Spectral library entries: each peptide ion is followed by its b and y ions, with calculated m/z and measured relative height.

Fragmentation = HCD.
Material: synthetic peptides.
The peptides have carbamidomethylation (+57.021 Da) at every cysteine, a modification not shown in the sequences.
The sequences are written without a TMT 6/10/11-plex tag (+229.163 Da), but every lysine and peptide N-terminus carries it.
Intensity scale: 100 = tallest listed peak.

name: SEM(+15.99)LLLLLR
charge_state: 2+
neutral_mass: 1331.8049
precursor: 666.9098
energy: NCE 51
mass_to_charge: [175.119,288.203,317.202,401.287,446.245,514.371,593.280,627.455,706.364,740.539,819.448]
ab: [100,13,29,8,57,8,19,7,10,7,3]
annotation: ["y1","y2","b1","y3","b2","y4","b3","y5","b4","y6","b5"]

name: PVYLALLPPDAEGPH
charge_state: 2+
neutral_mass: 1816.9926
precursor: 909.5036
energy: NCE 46
mass_to_charge: [156.077,253.130,310.151,327.223,426.291,439.194,510.231,589.355,625.258,702.439,722.310,773.476,819.363,886.560,999.644]
ab: [100,33,43,6,68,5,18,88,3,77,6,81,7,17,1]
annotation: ["y1","y2","y3","b1","b2","y4","y5","b3","y6","b4","y7","b5","y8","b6","b7"]

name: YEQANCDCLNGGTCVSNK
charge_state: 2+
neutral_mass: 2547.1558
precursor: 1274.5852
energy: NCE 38
mass_to_charge: [376.276,393.234,490.319,522.276,577.351,650.335,676.419,721.372,835.415,836.450,937.497,994.519,1051.540,1110.472,1165.583,1270.503,1438.698]
ab: [79,45,49,100,94,82,23,44,42,39,17,20,46,43,28,25,21]
annotation: ["y1","b1","y2","b2","y3","b3","y4","b4","b5","y5","y6","y7","y8","b7","y9","b8","y11"]

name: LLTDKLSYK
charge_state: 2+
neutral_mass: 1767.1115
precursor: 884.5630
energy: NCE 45
mass_to_charge: [343.254,376.276,456.338,539.339,548.860,557.386,615.397,626.371,672.413,739.455,1029.671,1096.713,1142.755,1211.740,1229.787,1312.788,1425.872]
ab: [100,35,38,20,7,15,2,29,72,20,18,10,6,4,3,2,2]
annotation: ["b1","y1","b2","y2","y5++","b3","b7++","y3","b4","y4","b5","y5","b6","y6","b7","y7","y8"]

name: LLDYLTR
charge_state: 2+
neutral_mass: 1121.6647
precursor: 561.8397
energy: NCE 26
mass_to_charge: [175.119,276.167,343.254,389.251,456.338,552.314,571.365,667.341,734.429,780.425,847.513,948.560]
ab: [28,2,11,1,5,100,100,5,14,10,18,14]
annotation: ["y1","y2","b1","y3","b2","y4","b3","y5","b4","y6","b5","b6"]

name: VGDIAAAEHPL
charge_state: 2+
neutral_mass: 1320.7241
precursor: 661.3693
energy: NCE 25
mass_to_charge: [229.155,329.239,366.214,495.256,501.287,547.296,566.293,595.822,614.371,685.408,756.445,821.452,827.482,956.525,993.500,1093.584]
ab: [42,2,10,1,8,100,1,7,2,3,5,4,6,33,1,20]
annotation: ["y2","b1","y3","y4","b3","b9++","y5","b10++","b4","b5","b6","y8","b7","b8","y10","b9"]

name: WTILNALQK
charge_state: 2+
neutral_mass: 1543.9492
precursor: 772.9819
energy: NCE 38
mass_to_charge: [376.276,416.250,504.334,517.297,617.418,630.381,688.456,743.465,802.498,857.508,915.582,928.545,1028.667,1041.629,1129.714,1169.688]
ab: [94,91,71,100,41,66,32,46,49,40,42,35,17,20,31,10]
annotation: ["y1","b1","y2","b2","y3","b3","y4","b4","y5","b5","y6","b6","y7","b7","y8","b8"]

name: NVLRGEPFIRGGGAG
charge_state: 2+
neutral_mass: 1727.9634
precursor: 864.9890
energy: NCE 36
mass_to_charge: [147.076,344.213,443.282,474.242,498.295,556.366,571.830,587.326,628.372,693.386,706.422,712.467,831.447,898.531,1017.511,1142.652]
ab: [11,56,40,14,11,23,12,18,11,8,31,13,100,38,30,12]
annotation: ["y2","b1","b2","y6","b7++","b3","b8++","y7","b9++","y14++","b10++","b4","y9","b6","y11","b8"]

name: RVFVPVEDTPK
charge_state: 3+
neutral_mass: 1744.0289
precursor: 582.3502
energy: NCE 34
mass_to_charge: [193.639,237.168,243.174,287.692,316.708,366.242,376.276,386.271,414.768,464.303,473.328,507.787,528.824,574.376,586.337,632.408,636.861,689.403,731.477,818.446,917.514,927.598,1014.567,1056.640,1171.667,1272.715]
ab: [1,27,1,5,7,15,21,2,42,28,92,8,34,34,100,4,23,18,15,16,3,4,4,1,4,1]
annotation: ["b1++","y2++","b2++","y3++","b3++","b4++","y1","b1","b5++","b6++","y2","y7++","b7++","y3","b8++","b3","b9++","y4","b4","y5","y6","b6","y7","b7","b8","b9"]

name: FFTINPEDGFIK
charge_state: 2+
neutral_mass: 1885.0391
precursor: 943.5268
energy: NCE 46
mass_to_charge: [376.276,377.239,489.360,524.307,625.355,636.428,693.450,738.439,808.477,852.482,937.519,1034.572]
ab: [50,100,20,70,55,4,20,9,5,10,1,5]
annotation: ["y1","b1","y2","b2","b3","y3","y4","b4","y5","b5","y6","y7"]